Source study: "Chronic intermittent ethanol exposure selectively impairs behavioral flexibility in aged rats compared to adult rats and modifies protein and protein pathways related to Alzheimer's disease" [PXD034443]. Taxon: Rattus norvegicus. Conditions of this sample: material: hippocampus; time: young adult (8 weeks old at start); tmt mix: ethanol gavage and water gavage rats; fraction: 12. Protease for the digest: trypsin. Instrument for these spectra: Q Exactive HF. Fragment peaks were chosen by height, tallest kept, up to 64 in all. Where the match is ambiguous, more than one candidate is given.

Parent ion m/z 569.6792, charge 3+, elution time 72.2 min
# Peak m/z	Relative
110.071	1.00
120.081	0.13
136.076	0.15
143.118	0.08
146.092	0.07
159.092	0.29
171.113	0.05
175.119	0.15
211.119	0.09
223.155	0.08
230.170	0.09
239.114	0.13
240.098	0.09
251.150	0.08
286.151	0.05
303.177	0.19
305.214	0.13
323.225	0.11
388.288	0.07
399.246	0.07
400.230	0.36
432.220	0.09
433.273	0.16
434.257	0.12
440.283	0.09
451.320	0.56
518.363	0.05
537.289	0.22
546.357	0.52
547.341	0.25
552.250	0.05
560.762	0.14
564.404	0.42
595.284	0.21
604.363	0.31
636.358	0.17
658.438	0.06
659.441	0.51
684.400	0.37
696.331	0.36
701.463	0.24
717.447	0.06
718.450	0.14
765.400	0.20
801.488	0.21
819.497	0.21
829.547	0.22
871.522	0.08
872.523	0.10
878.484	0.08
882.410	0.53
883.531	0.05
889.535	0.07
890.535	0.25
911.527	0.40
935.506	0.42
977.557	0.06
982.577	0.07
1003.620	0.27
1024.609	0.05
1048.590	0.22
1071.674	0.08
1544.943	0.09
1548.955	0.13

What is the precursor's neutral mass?
That works out to 1706.016 Da: (m/z − 1.00728) × 3.

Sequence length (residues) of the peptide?
14 residues in total.

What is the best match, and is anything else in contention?
[TMTpro]-GALIIGLEVHPAGR
Certainty: 0.99

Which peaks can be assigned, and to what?
175.119	y1
303.177	y3
400.230	y4
537.289	y5
636.358	y6
765.400	y7
878.484	y8
935.506	y9
1048.590	y10
433.273	b2
546.357	b3
659.441	b4
829.547	b6
1071.674	b8
286.151	y3-NH3
518.363	a3
110.071	imm H
305.214	intact tag
Looks chimeric with: [TMTpro]-ELGITALHIK[TMTpro] (3+, m/z 568.36): y1 451.320, b2 547.341, y2 564.404, b3 604.363, y3 701.463, b4 717.447, b6 889.535